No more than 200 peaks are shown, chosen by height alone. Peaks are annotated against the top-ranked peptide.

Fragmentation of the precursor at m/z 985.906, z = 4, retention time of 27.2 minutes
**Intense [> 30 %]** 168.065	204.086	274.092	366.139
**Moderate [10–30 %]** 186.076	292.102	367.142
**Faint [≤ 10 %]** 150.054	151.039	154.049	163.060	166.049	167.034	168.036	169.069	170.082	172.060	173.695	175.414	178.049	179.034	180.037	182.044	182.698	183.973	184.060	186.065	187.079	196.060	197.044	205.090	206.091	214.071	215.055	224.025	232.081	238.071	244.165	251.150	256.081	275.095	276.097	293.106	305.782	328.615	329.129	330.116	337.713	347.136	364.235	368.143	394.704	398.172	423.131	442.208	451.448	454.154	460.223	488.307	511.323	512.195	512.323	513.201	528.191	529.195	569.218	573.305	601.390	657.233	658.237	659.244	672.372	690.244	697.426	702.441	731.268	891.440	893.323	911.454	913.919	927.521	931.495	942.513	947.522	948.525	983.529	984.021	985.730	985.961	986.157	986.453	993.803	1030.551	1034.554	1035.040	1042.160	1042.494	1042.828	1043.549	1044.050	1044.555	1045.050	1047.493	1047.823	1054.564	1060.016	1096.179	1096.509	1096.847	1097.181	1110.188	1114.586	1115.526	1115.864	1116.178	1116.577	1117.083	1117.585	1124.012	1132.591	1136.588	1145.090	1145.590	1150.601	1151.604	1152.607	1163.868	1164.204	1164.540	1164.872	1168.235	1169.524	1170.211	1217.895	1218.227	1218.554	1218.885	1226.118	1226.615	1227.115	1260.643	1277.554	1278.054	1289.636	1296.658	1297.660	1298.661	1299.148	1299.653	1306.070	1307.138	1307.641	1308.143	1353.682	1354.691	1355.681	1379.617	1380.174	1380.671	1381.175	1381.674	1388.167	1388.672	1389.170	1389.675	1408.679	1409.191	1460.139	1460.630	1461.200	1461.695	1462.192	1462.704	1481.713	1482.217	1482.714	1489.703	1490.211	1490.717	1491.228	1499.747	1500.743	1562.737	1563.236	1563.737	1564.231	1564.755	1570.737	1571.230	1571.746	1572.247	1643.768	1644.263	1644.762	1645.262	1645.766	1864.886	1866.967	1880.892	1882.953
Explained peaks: no ion series assigned
Best candidate: no confident match

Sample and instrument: Cleaved with trypsin. Method used for fragmentation: HCD.